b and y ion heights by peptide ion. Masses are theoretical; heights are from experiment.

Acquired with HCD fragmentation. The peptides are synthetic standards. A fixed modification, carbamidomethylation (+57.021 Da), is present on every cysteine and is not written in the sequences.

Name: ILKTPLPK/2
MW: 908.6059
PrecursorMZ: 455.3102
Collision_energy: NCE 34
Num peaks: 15
147.113 220 y1
227.175 140 b2
244.166 999 y2
277.189 20 b5(2+)
342.226 140 y6(2+)
355.270 40 b3
357.250 60 y3
398.768 160 y7(2+)
454.302 559 y4
456.318 90 b4
553.371 80 b5
555.350 490 y5
666.455 90 b6
683.445 889 y6
796.529 460 y7

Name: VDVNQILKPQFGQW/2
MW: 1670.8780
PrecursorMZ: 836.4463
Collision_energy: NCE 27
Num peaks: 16
205.097 261 y1
215.103 152 b2
314.171 217 b3
333.156 195 y2
390.177 109 y3
428.214 130 b4
537.246 109 y4
556.273 348 b5
669.357 500 b6
762.357 999 y6
782.441 239 b7
890.452 760 y7
1003.536 890 y8
1116.620 413 y9
1244.679 109 y10
1358.722 130 y11

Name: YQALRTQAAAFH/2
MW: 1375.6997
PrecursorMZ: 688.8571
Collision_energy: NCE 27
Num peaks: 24
156.077 999 y1
292.129 70 b2
303.145 310 y2
363.166 30 b3
374.182 110 y3
445.219 50 y4
466.751 40 b8(2+)
502.270 70 b9(2+)
516.257 30 y5
537.788 70 b10(2+)
543.296 40 y10(2+)
607.325 30 y11(2+)
611.322 30 b11(2+)
632.352 30 b5
733.399 10 b6
745.363 20 y7
861.458 40 b7
901.464 30 y8
932.495 60 b8
1003.532 130 b9
1014.548 20 y9
1074.569 370 b10
1085.585 70 y10
1221.637 709 b11

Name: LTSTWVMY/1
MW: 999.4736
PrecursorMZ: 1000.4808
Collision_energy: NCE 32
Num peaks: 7
182.081 125 y1
215.139 999 b2
313.122 569 y2
403.219 389 b4
412.190 139 y3
589.298 555 b5
688.366 389 b6

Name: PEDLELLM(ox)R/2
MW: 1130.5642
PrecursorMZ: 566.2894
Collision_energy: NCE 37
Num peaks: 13
175.119 303 y1
227.103 515 b2
322.154 61 y2
342.130 999 b3
435.238 121 y3
455.214 106 b4
548.323 197 y4
584.256 76 b5
677.365 197 y5
697.340 45 b6
790.449 151 y6
905.476 303 y7
1034.519 212 y8

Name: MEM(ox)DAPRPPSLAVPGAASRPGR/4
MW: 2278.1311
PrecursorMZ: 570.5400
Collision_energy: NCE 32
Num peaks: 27
175.119 30 y1
261.090 240 b2
290.163 70 y9(3+)
329.193 30 y3
386.215 20 y8(2+)
408.126 50 b3
424.175 30 b7(2+)
434.741 659 y9(2+)
478.272 60 y15(3+)
484.275 80 y10(2+)
519.794 90 y11(2+)
523.153 50 b4
530.306 50 y16(3+)
562.657 999 y17(3+)
576.336 30 y12(2+)
586.336 589 y18(3+)
594.190 30 b5
619.852 30 y13(2+)
624.678 789 y19(3+)
643.363 60 y6
656.805 30 b12(2+)
668.378 80 y14(2+)
673.690 919 y20(3+)
716.704 350 y21(3+)
716.905 150 y15(2+)
771.422 20 y8
868.475 160 y9

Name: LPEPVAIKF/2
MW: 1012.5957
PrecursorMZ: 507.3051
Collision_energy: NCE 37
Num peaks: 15
166.086 594 y1
211.144 351 b2
294.181 783 y2
337.715 310 y6(2+)
340.187 203 b3
407.265 162 y3
450.763 135 y8(2+)
478.302 297 y4
536.308 40 b5
577.371 108 y5
607.345 446 b6
674.424 999 y6
720.429 27 b7
803.466 149 y7
900.519 122 y8

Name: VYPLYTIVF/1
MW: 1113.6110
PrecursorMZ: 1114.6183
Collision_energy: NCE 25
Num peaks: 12
263.139 122 b2
265.155 81 y2
360.192 459 b3
473.276 513 b4
479.286 40 y4
636.339 580 b5
642.350 81 y5
737.387 729 b6
850.471 999 b7
852.487 851 y7
949.539 918 b8
1015.550 54 y8

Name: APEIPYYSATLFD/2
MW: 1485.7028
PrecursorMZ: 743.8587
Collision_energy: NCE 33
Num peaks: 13
134.045 70 y1
169.097 110 b2
281.113 999 y2
298.140 390 b3
394.197 50 y3
411.224 270 b4
508.277 30 b5
671.340 140 b6
834.403 210 b7
921.435 90 b8
992.472 130 b9
1093.520 160 b10
1206.604 50 b11

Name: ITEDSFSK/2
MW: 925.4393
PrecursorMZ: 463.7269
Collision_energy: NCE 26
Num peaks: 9
147.113 20 y1
215.139 240 b2
234.145 70 y2
381.213 30 y3
407.185 50 y7(2+)
468.245 100 y4
583.272 150 y5
712.315 719 y6
813.362 999 y7

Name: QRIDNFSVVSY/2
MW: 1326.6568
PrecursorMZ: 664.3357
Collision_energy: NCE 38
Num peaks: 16
182.081 999 y1
269.113 919 y2
285.167 80 b2
314.164 40 b5(2+)
368.182 20 y3
387.698 70 b6(2+)
398.251 40 b3
431.214 70 b7(2+)
480.749 20 b8(2+)
513.278 440 b4
627.321 470 b5
774.389 240 b6
861.421 849 b7
960.490 859 b8
1059.558 190 b9
1146.590 30 b10

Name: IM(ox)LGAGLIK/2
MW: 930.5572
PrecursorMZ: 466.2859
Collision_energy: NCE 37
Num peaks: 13
147.113 866 y1
260.197 866 y2
261.127 999 b2
373.281 160 y3
374.211 53 b3
409.744 27 y8(2+)
430.302 386 y4
431.232 27 b4
501.340 200 y5
558.361 839 y6
559.291 120 b6
671.445 773 y7
818.480 200 y8

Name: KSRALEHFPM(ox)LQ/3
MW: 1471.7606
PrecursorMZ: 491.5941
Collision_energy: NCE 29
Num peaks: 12
147.076 869 y1
260.160 200 y2
343.203 10 b6(2+)
411.733 110 b7(2+)
485.267 420 b8(2+)
504.249 30 y4
533.793 170 b9(2+)
607.311 999 b10(2+)
663.853 360 b11(2+)
685.399 30 b6
822.458 40 b7
969.526 100 b8